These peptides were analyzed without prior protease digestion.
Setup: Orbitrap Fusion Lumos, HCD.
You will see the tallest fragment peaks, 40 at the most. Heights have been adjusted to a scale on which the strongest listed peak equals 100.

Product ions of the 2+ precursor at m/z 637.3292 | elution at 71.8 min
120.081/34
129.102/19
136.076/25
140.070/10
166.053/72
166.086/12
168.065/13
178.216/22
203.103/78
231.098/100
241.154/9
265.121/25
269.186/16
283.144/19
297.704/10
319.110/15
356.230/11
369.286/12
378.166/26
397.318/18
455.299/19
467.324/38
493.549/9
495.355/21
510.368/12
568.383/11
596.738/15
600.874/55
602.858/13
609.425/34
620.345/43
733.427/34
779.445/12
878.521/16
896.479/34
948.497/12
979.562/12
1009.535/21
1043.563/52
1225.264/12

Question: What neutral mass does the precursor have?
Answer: Neutral mass: 1272.644 Da; formula: (m/z − 1.00728) × 2.

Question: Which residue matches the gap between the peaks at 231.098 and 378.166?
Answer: The observed gap, 147.068, agrees with the residue mass of phenylalanine (F), 147.068.

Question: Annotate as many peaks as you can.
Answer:
166.053 y1 +M[Oxidation]
265.121 y2 +V
620.345 y5 +KNL
733.427 y6 +L
1043.563 y8 +FY
231.098 b2 +TE
378.166 b3 +F
1009.535 b8
979.562 y8-CH4SO
203.103 a2
356.230 internal LKN
455.299 internal KNLV
120.081 immonium F
136.076 immonium Y

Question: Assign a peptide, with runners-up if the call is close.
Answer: TEFYLKNLVM[Oxidation]
Chance of being right: 99%

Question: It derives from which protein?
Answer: Cytochrome P450 2A13 (CYP2A13, Q16696), residues 284 to 293 (shared; other genes: 1).

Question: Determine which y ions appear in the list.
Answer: y1, y2, y5, y6 and y8.